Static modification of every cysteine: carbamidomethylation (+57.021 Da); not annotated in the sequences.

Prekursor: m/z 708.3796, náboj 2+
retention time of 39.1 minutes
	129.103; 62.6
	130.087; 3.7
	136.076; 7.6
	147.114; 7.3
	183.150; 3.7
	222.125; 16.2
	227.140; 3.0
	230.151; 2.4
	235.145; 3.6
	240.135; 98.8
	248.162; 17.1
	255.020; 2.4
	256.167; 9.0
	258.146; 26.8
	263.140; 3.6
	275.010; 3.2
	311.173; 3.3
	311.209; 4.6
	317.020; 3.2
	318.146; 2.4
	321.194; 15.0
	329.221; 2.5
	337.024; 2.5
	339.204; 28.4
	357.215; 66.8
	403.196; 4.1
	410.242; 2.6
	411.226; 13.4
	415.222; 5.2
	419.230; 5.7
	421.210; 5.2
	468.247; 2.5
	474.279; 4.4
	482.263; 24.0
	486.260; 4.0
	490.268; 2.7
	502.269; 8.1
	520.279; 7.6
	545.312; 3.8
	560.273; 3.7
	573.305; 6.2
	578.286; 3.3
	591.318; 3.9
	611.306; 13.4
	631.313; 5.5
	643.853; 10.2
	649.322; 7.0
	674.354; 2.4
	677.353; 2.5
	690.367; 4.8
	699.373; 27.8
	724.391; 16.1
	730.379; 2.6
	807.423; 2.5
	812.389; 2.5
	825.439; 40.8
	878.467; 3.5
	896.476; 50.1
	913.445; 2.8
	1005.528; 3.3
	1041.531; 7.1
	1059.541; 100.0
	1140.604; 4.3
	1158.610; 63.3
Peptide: EKVYATLEAYTK - 0.99
Modified residues: none | Precursor mass error: +7.2 ppm | Matched intensity: 84% | From protein: Retinoic acid receptor RXR-gamma (RXRG, P48443) | Location: 395-406 | Order not shown by the fragments: none
Fragment assignments:
y(9)	1059.541
b(2)-18	240.135
b(3)	357.215
y(10)	1158.610
y(1)-18	129.103
y(8)	896.476
y(7)	825.439
b(3)-18	339.204
precursor-18^2	699.373
b(2)	258.146
y(4)	482.263
y(2)	248.162
y(6)	724.391
y(3)	411.226
y(5)	611.306
y(11)^2	643.853
b(4)-18	502.269
b(4)	520.279
imm Y	136.076
y(1)	147.114
y(9)-18	1041.531
b(5)-18	573.305
ATLE internal	415.222
y(10)-18	1140.604
b(5)	591.318
y(1)-17	130.087
VY internal	263.140
VY-28 internal	235.145
y(8)-18	878.467
b(9)	1005.528
a(3)	329.221
y(7)-18	807.423
b(6)-18	674.354
a(2)	230.151

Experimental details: Species of origin: Homo sapiens. The digestion used trypsin. Peptides were fragmented with HCD.